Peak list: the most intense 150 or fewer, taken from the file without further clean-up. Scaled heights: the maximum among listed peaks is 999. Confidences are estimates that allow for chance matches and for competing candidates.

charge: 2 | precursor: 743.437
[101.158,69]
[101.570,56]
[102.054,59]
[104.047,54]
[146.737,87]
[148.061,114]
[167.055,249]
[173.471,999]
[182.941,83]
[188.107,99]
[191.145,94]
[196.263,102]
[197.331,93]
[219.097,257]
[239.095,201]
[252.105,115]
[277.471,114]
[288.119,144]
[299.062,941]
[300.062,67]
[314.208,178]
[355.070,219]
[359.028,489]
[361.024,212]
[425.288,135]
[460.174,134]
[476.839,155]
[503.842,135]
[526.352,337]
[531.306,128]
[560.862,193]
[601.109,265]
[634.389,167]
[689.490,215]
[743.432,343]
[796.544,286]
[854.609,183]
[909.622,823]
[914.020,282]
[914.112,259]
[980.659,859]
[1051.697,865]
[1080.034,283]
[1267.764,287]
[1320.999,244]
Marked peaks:
* 148.061 = y1
* 219.097 = y2
* 796.544 = b7
* 909.622 = b8
* 980.659 = b9
* 1051.697 = b10
* 526.352 = b10++
* 1267.764 = b12
* 634.389 = b12++
* 560.862 = b11-H2O++
* 743.432 = parent++
* 288.119 = int(ASE)
* 314.208 = int(SLL)
* 102.054 = E immonium
Best hit: VRKIVSLLAASEAE, 0.90
PTMs: none
Chemical formula: C65H116N18O21
Matched intensity: 42%
Cleavages seen: 6 of 13
Source protein: Legumain (LGMN, Q99538)
Protein's organism: Homo sapiens
Observed mass: 1484.859 Da
Residues whose order the peaks leave open: V1-L7, S11-E12

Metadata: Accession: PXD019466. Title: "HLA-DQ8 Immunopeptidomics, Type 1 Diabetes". Taxonomy: Homo sapiens. Cells lysed, HLA-DQ purified with anti-DQ antibody (SPV-L3), peptides eluted with acetic acid, RP-HPLC fractionated, concatenated fractions analysed by nanoLC on Orbitrap Fusion, data-dependent acquisition. Experimental condition: material: B lymphoblastoid cells (EBV-transformed), HLA-DQ8 immunopurified peptides; extract: anti-HLA-DQ immunoaffinity, acid elution. Proteolytic digestion was not part of the sample preparation. The mass spectrometer used for acquisition was Orbitrap Fusion.